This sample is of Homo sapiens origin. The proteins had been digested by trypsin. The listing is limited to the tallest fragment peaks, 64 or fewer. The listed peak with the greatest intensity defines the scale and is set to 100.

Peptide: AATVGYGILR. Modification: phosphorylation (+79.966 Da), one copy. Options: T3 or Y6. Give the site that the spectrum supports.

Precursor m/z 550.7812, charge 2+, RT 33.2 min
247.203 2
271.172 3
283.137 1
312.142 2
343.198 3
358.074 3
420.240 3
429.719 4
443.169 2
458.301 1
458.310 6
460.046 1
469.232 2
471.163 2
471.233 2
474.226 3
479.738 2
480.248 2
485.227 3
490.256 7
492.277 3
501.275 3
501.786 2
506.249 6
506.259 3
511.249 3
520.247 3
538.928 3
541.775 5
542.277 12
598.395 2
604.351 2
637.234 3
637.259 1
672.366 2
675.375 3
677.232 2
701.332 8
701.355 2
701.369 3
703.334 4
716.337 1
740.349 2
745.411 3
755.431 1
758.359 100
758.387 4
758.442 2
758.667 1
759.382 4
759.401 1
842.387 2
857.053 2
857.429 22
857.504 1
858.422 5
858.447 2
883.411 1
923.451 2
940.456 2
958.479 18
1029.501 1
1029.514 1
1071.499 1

The observation of y5 at 701.332, y6 at 758.359 and y7 at 857.429 is consistent with Y6 and inconsistent with T3. The site is Y6: AATVGY[Phospho]GILR.

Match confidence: 99%
Interpreted peaks: 758.359 y6, 857.429 y7, 958.479 y8, 701.332 y5, 458.310 y4, 541.775 precursor-H2O++, 506.259 y9-H2O++, 343.198 b4, 271.172 y2-NH3, 471.233 y8-NH3++, 471.163 int. GY[Phospho]GI, 479.738 y8++, 501.786 precursor-H3PO4++, 940.456 y8-H2O, 1029.514 y9